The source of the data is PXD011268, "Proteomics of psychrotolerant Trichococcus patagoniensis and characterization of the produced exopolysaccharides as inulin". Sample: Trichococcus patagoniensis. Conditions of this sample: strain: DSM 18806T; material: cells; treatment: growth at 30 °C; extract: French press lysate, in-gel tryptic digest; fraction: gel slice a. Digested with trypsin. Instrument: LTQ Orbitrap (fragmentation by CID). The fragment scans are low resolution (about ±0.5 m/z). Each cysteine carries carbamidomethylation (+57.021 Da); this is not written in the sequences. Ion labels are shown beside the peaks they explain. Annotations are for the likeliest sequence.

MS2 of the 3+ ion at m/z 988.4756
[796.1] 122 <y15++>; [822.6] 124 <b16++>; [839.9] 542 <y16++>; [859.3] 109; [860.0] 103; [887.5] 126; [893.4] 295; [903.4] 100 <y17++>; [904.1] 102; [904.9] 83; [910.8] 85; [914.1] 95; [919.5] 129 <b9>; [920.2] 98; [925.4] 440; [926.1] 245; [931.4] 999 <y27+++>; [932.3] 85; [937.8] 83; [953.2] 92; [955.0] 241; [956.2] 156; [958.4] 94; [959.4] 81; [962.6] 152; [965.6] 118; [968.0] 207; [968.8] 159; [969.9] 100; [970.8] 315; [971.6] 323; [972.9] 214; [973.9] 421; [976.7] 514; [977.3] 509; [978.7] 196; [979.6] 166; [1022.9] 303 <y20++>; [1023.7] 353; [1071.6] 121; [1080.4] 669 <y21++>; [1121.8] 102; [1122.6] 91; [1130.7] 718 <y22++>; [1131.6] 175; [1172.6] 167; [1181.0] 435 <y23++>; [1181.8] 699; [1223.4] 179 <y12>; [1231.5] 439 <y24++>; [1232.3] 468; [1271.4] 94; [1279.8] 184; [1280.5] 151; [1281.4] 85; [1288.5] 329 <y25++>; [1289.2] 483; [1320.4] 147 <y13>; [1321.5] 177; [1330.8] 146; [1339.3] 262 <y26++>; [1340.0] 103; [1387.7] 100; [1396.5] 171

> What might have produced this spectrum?
TANTNTTTNAPAKSNRPSYGQNSGGSNPR
Estimated probability: 0.99